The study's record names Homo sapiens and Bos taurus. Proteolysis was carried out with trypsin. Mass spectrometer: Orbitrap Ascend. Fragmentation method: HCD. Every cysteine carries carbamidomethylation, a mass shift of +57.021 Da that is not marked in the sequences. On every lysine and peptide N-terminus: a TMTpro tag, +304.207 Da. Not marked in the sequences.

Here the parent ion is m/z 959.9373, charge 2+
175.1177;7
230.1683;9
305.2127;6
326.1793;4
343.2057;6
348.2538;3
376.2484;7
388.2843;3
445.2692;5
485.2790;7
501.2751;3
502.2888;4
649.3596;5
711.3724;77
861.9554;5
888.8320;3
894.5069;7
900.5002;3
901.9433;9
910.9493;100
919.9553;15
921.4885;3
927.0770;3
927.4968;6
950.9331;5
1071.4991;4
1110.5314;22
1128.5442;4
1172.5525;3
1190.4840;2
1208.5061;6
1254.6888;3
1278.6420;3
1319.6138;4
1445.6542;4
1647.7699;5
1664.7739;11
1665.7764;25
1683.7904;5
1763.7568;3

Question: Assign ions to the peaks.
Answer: 175.12 = y1 +R, 343.21 = y3 +PA, 485.28 = y5 +AA, 711.37 = y7 +PE, 1071.50 = y11, 1172.55 = y12 +T, 1319.61 = y13 +F, 376.25 = b1 +A, 1208.51 = b9, 326.18 = y3-NH3, 1445.65 = y15-H3PO4, 502.29 = b3-H3PO4, 649.36 = b4-H3PO4, 1110.53 = b9-H3PO4, 348.25 = a1, 910.95 = prec-H3PO4^2, 950.93 = prec-H2O^2, 305.21 = tag ion

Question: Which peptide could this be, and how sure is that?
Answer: AGS[+79.9663]FTGTSDPEAAPAR (99%)

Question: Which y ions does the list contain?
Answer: y1, y3, y5, y7, y11, y12 and y13.

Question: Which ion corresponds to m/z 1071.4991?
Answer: The signal at m/z 1071.4991 is annotated y11: the last 11 residues (GTSDPEAAPAR), charge 1+.

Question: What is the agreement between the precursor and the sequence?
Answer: Computed m/z 959.9470, giving -10.1 ppm error.

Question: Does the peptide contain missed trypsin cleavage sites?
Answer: No missed cleavages.